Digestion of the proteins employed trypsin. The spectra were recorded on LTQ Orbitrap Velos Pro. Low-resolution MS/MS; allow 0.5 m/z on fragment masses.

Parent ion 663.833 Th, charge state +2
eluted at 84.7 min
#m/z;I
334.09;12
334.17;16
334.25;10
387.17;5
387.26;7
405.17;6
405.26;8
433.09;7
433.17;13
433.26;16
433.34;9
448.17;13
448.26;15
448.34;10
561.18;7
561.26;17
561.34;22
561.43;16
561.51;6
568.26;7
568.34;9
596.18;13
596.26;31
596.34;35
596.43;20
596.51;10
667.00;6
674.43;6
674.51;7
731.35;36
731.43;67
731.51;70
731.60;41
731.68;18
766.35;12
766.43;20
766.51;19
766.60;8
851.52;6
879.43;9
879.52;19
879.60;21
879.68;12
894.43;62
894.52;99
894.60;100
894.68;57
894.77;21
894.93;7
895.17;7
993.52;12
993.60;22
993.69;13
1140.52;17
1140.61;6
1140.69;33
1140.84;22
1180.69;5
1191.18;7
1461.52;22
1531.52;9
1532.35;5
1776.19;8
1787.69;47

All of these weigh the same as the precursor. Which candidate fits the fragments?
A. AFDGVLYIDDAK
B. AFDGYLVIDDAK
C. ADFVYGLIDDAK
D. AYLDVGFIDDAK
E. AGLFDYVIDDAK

Option: C; peptide: ADFVYGLIDDAK. How many b and y ions match? 7 for A, 9 for B, 13 for C, 6 for D and 6 for E.

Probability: 0.99
Explained peaks: 448.26 is y4, 561.34 is y5 +I, 674.51 is y6 +L, 731.51 is y7 +G, 894.60 is y8 +Y, 993.60 is y9 +V, 1140.69 is y10 +F, 334.17 is b3 +ADF, 433.26 is b4 +V, 596.34 is b5 +Y, 766.43 is b7 +GL, 879.60 is b8 +I, 1180.69 is b11 +DDA, 405.26 is a4, 568.34 is a5, 851.52 is a8